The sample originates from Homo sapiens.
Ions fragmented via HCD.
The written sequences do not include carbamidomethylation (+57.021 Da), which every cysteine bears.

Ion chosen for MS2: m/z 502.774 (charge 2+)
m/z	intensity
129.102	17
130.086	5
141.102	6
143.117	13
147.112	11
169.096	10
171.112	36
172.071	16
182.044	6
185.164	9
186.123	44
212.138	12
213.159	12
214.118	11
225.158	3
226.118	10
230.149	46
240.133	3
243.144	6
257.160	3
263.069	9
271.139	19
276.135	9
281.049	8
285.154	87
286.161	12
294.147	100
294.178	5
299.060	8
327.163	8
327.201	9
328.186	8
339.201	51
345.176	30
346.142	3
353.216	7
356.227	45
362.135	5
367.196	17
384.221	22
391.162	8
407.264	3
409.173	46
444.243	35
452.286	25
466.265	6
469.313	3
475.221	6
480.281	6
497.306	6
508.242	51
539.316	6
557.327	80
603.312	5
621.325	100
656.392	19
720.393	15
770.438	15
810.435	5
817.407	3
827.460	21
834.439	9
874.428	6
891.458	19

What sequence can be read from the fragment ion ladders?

The precursor is at m/z 502.774, its charge is 2+, and its neutral mass is 1003.533 Da.

y ladder (C-terminus first), start = water + proton (19.018):
y1 147.112: +128.094 = K
y2 294.147: +147.035 = M(+15.99)
y3 409.173: +115.026 = D
y4 508.242: +99.069 = V
y5 621.325: +113.083 = L/I
y6 720.393: +99.068 = V
y7 834.439: +114.046 = N
y8 891.458: +57.019 = G
Difference between MH+ and the last y ion: 113.08 = L/I

b-ion series, N-terminus onward, starting at 1.007 (a proton):
b2 171.112: +170.105 = perhaps A + V, or G + L/I (order unknown)
b3 285.154: +114.042 = N
b4 384.221: +99.067 = V
b5 497.306: +113.085 = L/I

The matched sequence, LGNVLVDM(+15.99)K, has a theoretical mass of 1003.537 Da. These steps cannot tell L from I.

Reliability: 0.99
Annotation: 129.102: y1-H2O; 130.086: y1-NH3; 143.117: a2; 147.112: y1; 171.112: b2; 172.071: int GN; 185.164: int VL-CO; 186.123: int NV-CO; 213.159: int VL; 214.118: int NV; 230.149: y2-CH4SO; 257.160: a3; 263.069: int DM(+15.99); 271.139: int GNV; 276.135: y2-H2O; 285.154: b3; 294.147: y2; 327.201: int NVL; 328.186: int LVD; 345.176: y3-CH4SO; 356.227: a4; 362.135: int VDM(+15.99); 367.196: b4-NH3; 384.221: b4; 391.162: y3-H2O; 409.173: y3; 444.243: y4-CH4SO; 469.313: a5; 475.221: int LVDM(+15.99); 480.281: b5-NH3; 497.306: b5; 508.242: y4; 557.327: y5-CH4SO; 603.312: y5-H2O; 621.325: y5; 656.392: y6-CH4SO; 720.393: y6; 770.438: y7-CH4SO; 817.407: y7-NH3; 827.460: y8-CH4SO; 834.439: y7; 874.428: y8-NH3; 891.458: y8